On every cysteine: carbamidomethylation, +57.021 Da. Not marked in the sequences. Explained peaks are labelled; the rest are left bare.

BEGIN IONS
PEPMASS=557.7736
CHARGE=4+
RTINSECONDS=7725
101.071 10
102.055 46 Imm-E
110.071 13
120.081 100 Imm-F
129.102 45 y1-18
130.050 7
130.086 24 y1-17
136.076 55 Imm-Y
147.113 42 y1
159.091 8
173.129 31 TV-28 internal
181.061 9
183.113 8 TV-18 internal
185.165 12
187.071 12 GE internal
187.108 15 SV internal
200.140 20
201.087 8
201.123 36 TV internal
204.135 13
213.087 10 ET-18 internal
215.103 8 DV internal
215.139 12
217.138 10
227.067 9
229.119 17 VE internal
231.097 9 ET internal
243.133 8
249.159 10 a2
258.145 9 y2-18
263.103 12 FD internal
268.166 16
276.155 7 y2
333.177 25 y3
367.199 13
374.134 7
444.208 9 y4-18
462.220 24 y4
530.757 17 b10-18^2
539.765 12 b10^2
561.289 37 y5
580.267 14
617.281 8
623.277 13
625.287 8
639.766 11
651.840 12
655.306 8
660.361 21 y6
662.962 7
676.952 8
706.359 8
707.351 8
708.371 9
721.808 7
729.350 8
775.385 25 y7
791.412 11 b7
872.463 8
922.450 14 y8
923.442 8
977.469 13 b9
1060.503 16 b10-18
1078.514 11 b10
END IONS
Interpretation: YLRSVGDGETVEFDVVEGEK (99%)
Modifications: none
Formula: C97H150N24O36
Mass error: +0.4 ppm
Intensity explained: 70%
Cleavages seen: 11 of 19
Order not fixed by the main ion series: Y1-D7, G8-E9, V11-E12

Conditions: Biological source: Homo sapiens. Experimental condition: material: colorectal tissue, microdissected cells (FFPE); clinical group: adenoma. The proteins were cleaved with trypsin. Fragmentation: HCD.